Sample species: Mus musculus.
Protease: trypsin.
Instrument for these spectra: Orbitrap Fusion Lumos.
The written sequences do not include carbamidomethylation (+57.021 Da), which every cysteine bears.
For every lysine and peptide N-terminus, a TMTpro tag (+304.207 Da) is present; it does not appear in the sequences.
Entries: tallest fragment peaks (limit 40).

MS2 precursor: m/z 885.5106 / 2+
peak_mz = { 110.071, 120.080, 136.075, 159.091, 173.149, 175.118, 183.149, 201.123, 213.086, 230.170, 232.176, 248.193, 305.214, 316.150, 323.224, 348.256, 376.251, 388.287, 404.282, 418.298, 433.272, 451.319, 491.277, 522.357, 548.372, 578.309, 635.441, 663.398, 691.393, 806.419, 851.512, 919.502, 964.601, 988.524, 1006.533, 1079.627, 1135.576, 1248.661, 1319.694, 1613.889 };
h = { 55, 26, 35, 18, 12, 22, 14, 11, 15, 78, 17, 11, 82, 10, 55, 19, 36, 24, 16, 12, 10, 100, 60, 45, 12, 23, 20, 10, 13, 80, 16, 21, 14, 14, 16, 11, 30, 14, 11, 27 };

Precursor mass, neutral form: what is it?
1769.007 Da, which is the difference m/z − 1.00728 multiplied by 2.

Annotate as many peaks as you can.
201.123: int(SL)
305.214: intact tag
316.150: int(DSL)
348.256: a1
376.251: b1
451.319: y1
491.277: b2
522.357: y2
578.309: b3
635.441: y3
663.398: a4
691.393: b4
806.419: b5
851.512: y5
919.502: b6
964.601: y6
988.524: b7-H2O
1006.533: b7
1079.627: y7
1135.576: b8
1248.661: b9
1319.694: b10

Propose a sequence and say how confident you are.
1) ADSLDLSELAK, 0.99

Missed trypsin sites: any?
It has none.

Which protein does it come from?
ARF GTPase-activating protein GIT2 (Git2, Q9JLQ2), residues 253 to 263 (shared; other genes: 1).

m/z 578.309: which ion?
For m/z 578.309, the assignment is b3: the first 3 residues (ADS), charge 1+.